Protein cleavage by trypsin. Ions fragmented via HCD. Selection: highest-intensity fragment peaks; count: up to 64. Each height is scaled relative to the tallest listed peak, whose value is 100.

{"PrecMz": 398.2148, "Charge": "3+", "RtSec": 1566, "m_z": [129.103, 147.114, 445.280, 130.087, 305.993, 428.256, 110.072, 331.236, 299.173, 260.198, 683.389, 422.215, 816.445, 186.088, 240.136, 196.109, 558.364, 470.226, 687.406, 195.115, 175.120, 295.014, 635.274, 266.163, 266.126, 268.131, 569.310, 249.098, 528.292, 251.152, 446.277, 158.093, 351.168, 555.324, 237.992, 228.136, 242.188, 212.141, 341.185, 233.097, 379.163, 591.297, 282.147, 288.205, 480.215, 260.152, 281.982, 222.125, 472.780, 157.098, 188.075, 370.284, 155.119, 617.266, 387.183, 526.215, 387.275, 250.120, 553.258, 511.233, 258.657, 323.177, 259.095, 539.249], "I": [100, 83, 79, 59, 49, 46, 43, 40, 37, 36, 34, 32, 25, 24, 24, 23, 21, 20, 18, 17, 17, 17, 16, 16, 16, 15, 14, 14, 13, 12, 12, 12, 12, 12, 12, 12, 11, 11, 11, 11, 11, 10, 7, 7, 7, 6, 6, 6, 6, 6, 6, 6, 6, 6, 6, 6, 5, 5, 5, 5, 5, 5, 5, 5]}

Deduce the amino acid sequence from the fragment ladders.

Taking the precursor at m/z 398.2148 with its charge of 3+, we get a neutral mass of 1191.623 Da.

The y series is read from the C-terminus and starts from water plus a proton (19.018):
y1 147.114: +128.096 = K
y2 260.198: +113.084 = L/I
y3 331.236: +71.038 = A
y4 445.280: +114.044 = N
y5 558.364: +113.084 = L/I
y6 687.406: +129.042 = E
y7 816.445: +129.039 = E
Subtracting the last y ion from MH+: 376.18 = a stretch of undetermined residues

Partial sequence: {376.18}EELNALK. Each L may be isoleucine.

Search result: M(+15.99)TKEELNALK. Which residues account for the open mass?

376.18 = M(+15.99)TK (calculated 376.178)
Total: 1191.617 Da calculated, 1191.623 Da from the precursor.

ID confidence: 99%
Assignments:
ion	m/z
y1	147.114
y2	260.198
y3	331.236
y4	445.280
y5	558.364
y6	687.406
y7	816.445
y8++	472.780
b5	635.274
y1-H2O	129.103
y1-NH3	130.087
y2-H2O	242.188
y4-NH3	428.256
b5-H2O	617.266
internal LNA	299.173